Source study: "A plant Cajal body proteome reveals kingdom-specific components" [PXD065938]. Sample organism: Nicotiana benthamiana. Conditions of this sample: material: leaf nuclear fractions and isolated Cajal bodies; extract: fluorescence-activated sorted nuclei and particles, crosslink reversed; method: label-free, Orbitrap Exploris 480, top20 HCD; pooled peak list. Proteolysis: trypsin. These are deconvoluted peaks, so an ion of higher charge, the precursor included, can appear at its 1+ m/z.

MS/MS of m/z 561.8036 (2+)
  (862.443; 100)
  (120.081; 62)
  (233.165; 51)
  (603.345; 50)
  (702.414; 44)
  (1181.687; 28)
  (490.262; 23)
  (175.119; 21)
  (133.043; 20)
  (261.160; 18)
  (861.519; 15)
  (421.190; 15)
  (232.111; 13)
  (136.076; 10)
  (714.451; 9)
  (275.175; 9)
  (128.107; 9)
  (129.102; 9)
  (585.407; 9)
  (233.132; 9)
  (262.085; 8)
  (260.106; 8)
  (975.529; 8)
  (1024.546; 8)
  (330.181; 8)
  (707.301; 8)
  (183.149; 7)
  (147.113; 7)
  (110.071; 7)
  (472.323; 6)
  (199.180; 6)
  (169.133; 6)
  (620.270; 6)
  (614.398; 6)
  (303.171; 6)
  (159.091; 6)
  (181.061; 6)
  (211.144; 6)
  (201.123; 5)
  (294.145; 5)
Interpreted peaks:
y1 +R 175.119
y4 +SLD 490.262
y5 +L 603.345
y6 +V 702.414
y7 +C[+57.0215] 862.443
y8 +L 975.529
b2 +FL 261.160
b3 +C[+57.0215] 421.190
a2 233.165
int. LS 201.123
int. C[+57.0215]V-CO 232.111
int. C[+57.0215]V 260.106
immonium F 120.081
immonium C(cam) 133.043
Proposed peptides:
1. FLC[+57.0215]VLSLDR [high, 99%]
Mods: carbamidomethylation on C3
Theoretical neutral mass: 1121.5903 Da
Precursor mass error: +2.1 ppm
Measured neutral mass: 1121.593 Da
Stretches of unproven order: S6-D8